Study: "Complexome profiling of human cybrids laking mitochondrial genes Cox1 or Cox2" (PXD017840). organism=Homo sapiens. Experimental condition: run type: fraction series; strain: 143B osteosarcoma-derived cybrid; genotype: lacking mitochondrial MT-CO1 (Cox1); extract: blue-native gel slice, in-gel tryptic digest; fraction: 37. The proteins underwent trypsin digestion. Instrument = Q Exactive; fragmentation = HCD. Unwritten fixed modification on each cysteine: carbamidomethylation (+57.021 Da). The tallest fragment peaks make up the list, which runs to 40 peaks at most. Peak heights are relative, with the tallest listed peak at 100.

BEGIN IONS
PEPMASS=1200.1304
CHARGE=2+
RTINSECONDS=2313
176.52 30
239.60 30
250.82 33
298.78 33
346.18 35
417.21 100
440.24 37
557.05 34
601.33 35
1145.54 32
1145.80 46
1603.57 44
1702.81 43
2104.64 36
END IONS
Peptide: (fo)-FGLALAVAGGVVNSALYNVDAGHR
Estimated confidence: 40%
Assigned peaks: 346.18 is b3, 417.21 is b4, 440.24 is y4, 601.33 is b6